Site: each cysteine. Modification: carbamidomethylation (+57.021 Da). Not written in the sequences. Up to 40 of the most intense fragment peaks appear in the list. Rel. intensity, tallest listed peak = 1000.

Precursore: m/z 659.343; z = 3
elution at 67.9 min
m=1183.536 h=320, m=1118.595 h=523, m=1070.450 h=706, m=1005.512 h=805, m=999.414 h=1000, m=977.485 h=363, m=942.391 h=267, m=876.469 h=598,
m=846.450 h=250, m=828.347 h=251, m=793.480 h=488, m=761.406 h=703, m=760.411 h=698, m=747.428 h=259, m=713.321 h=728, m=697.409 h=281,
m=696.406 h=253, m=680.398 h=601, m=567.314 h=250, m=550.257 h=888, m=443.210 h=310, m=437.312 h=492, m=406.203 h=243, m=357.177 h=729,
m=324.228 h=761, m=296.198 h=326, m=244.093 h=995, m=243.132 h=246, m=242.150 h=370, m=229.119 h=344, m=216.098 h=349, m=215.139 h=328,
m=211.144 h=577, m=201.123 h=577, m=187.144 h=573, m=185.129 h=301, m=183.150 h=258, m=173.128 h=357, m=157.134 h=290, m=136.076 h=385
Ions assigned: 999.414 = y(10), 244.093 = b(2), 550.257 = y(6), 324.228 = int(IPL), 357.177 = b(3), 713.321 = y(7), 1070.450 = y(11), 680.398 = b(6), 211.144 = int(IP), 437.312 = int(IPLI), 793.480 = b(7), 136.076 = imm. Y, 242.150 = int(IAG), 216.098 = a(2), 215.139 = int(EI-CO), 1183.536 = y(12), 185.129 = int(IA), 157.134 = int(IA-CO), 942.391 = y(9), 183.150 = int(IP-CO), 828.347 = y(8), 567.314 = b(5), 243.132 = int(EI), 406.203 = y(4)
Best match: NEIPLIIIAGNDYGSGSSR
ID confidence: confident
Next best: none close
Mods: none
Molecular formula: C85H138N24O30
Calculated monoisotopic mass: 1975.0011 Da
Backbone bonds with an ion: 12 of 18
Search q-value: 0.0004
Protein: Cytoplasmic aconitate hydratase (PSYICH_LOCUS13773, A0A9P0DBD9)
Species: Psylliodes chrysocephalus
Neutral mass: 1975.007 Da
Stretches of unproven order: N1-E2, P4-L5, G14-S15, G16-R19
Probably co-isolated: VTIEEDGTITIK, 2+, precursor 659.86. Ions: 201.123 = b(2), 747.428 = y(7), 876.469 = y(8), 1005.512 = y(9), 1118.595 = y(10)

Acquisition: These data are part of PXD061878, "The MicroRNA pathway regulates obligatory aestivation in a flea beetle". The sample originates from Psylliodes chrysocephalus. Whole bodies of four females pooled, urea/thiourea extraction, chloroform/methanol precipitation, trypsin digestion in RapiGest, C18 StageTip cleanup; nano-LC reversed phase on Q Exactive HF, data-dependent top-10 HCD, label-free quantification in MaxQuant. Sample details: material: whole body, adult females (pool of 4). The protease used was trypsin. Acquired with HCD fragmentation.